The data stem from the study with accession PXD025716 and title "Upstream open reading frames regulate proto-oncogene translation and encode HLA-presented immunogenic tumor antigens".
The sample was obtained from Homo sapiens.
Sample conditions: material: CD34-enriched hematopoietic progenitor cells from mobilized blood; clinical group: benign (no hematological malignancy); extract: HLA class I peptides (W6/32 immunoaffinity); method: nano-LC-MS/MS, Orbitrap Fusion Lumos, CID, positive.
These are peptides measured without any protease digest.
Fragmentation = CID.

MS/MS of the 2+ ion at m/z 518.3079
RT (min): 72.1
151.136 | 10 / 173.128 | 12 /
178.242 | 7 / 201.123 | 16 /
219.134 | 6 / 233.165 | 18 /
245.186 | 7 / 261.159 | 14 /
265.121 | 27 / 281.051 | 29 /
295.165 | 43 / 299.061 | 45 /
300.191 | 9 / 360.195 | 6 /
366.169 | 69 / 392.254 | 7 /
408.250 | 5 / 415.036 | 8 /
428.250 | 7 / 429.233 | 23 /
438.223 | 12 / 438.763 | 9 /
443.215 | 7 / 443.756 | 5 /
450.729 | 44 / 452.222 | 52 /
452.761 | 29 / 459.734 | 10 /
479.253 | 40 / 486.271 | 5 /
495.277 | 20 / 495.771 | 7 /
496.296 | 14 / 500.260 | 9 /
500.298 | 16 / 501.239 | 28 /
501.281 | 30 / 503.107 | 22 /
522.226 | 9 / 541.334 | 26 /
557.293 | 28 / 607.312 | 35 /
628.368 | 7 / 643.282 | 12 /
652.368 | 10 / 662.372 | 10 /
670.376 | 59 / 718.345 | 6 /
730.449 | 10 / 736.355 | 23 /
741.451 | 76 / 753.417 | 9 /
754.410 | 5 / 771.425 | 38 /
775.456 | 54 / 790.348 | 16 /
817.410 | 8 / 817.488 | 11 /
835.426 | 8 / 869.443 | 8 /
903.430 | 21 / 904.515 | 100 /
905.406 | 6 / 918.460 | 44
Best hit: FLLKDLSSL [good]
PTMs: none; Formula: C49H82N10O14; Calculated monoisotopic mass: 1034.6012 Da; Backbone bonds with an ion: 5 of 8; Observed mass: 1034.601 Da; Residues whose order the peaks leave open: F1-L2, K4-L6
Assignments: 201.12 y2-H2O, 219.13 y2, 233.17 a2, 261.16 b2, 443.76 b8-H2O 2+, 452.76 b8 2+, 662.37 y6, 730.45 b6, 775.46 y7, 817.49 b7, 904.52 b8
Probable co-eluting peptide: KALDLSLYL (2+, m/z 518.31): 295.17 y2, 408.25 y3, 428.25 b4, 541.33 b5, 628.37 b6, 741.45 b7